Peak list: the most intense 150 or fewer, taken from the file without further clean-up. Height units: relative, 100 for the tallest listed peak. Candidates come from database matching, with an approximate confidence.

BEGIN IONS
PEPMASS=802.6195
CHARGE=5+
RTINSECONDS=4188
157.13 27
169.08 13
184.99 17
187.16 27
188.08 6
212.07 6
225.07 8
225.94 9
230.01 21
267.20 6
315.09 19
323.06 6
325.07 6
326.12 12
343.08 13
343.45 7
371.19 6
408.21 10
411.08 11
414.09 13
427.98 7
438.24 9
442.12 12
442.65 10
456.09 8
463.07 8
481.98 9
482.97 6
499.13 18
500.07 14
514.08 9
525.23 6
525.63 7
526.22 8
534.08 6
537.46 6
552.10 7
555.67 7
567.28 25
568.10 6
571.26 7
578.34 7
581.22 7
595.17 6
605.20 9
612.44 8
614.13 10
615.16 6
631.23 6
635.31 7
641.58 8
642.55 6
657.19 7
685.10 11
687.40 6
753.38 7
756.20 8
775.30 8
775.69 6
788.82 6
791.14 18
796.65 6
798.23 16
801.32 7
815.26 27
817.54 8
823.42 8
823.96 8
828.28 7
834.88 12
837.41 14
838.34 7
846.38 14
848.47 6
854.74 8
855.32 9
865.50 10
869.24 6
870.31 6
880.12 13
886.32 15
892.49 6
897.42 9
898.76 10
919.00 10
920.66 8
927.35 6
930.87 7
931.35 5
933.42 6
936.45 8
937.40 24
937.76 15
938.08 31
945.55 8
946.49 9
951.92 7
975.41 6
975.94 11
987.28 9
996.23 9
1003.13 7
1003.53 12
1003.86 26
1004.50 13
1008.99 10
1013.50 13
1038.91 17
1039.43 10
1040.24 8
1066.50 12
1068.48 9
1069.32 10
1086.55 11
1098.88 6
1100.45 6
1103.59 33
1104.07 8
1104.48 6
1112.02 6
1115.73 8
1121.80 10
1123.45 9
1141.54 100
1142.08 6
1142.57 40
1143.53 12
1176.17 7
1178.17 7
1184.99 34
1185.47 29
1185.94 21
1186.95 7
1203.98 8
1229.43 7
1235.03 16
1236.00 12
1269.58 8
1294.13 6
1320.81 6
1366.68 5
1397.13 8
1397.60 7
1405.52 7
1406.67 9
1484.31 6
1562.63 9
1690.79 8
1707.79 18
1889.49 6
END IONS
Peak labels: y4 (499.13) | y6 (775.30) | y7 (846.38) | y10 (1141.54) | y10++ (571.26) | y11 (1269.58) | y11++ (635.31) | y15 (1707.79) | y18++ (1003.53) | y19++ (1038.91) | y20++ (1103.59) | y21++ (1184.99) | y22++ (1235.03) | y22+++ (823.42) | y24+++ (880.12) | y26+++ (937.40) | y28+++ (1008.99) | b2 (184.99) | b8 (815.26) | b9 (886.32) | y2-H2O (230.01) | y7-H2O (828.28) | y8-H2O (927.35) | y10-H2O (1123.45) | b8-NH3 (798.23) | b9-NH3 (869.24) | b11-NH3 (1069.32)
Best candidate: AISNNEADAVTLDGGLVYEAGLKPNNLKPVVAEFH(+57.02)GTK
Probability correct: 55%
Could also be: AISNNEADAVTLDGGLVYEAGLKPNNLKPVVAE(+57.02)FHGTK 15%
These differ only in where the modification sits.
Observed mass: 4008.061 Da

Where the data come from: Protease: trypsin. Peptides were fragmented with HCD. Fragment m/z values are accurate only to about 0.5.